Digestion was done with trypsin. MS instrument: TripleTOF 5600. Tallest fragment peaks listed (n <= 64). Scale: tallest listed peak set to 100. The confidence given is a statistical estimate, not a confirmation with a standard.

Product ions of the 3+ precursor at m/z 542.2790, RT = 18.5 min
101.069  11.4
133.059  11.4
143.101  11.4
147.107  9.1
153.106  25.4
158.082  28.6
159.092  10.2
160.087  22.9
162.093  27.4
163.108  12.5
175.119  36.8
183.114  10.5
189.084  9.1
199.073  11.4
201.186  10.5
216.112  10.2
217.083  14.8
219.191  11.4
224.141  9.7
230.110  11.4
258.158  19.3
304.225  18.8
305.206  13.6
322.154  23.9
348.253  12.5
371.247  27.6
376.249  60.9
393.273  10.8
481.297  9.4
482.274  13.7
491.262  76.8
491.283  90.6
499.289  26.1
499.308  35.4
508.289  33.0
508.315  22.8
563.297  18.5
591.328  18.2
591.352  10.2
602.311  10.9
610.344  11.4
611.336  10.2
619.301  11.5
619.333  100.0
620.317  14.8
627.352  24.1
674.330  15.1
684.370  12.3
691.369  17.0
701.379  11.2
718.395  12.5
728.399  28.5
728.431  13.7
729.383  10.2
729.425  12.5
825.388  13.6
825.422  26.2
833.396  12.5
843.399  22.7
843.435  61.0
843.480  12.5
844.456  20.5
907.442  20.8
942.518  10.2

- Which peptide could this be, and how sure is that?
  [iTRAQ8plex]-ADQVDTQQLM[Oxidation]R (99%)

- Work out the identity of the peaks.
  y1 at 175.119; y2 at 322.154; y4 at 563.297; y7 at 907.442; b1 at 376.249; b2 at 491.283; b3 at 619.333; b4 at 718.395; y2-CH4SO at 258.158; y5-NH3 at 674.330; y6-CH4SO at 728.399; y7-CH4SO at 843.435; b3-NH3 at 602.311; b4-NH3 at 701.379; a1 at 348.253

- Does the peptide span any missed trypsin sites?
  No missed cleavages.

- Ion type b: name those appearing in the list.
  b1, b2, b3 and b4.

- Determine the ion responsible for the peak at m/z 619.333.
  At m/z 619.333: b3, corresponding to the first 3 residues (ADQ), charge 1+.

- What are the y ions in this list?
  y1, y2, y4 and y7.